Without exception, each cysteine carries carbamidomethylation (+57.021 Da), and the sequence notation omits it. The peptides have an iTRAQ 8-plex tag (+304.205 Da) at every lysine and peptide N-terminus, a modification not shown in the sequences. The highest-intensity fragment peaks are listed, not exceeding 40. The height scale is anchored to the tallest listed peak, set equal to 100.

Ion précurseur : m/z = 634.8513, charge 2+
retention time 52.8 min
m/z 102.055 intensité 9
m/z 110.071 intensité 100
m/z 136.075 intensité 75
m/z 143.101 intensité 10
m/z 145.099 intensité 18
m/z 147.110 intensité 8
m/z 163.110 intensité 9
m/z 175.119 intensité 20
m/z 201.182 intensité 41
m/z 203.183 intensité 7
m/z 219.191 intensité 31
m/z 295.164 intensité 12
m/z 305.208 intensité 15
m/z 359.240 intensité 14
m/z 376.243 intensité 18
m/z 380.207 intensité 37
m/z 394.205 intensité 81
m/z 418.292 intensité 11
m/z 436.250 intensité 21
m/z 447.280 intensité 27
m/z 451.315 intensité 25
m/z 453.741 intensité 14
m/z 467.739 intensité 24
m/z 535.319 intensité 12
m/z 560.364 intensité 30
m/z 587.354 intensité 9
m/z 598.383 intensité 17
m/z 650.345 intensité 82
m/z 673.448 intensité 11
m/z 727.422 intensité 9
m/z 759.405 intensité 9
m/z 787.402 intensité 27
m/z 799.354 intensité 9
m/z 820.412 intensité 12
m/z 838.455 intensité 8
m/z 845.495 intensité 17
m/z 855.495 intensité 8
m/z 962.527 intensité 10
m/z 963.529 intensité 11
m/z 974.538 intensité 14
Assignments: 295.164: y2, 376.243: b1, 447.280: b2, 560.364: b3, 673.448: b4, 845.495: b6, 974.538: b7, 102.055: imm. E, 136.075: imm. Y, 305.208: cleaved tag
Candidate: AAILGDEYL
Reliability: 99%
Modified residues: only the fixed ones
Precursor error: -6.8 ppm
Matched intensity: 25%
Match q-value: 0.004
Species: Penaeus vannamei
Precursor neutral mass: 1267.688 Da
Peptide ends: one end was not made by the enzyme
Order not fixed by the main ion series: G5-D6, Y8-L9

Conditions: Species sampled: Penaeus vannamei. The sample: material: hepatopancreas; treatment: white spot syndrome virus infection; time: 12 h post infection. The peptides come from proteins digested with trypsin. Instrument of acquisition: Q Exactive HF.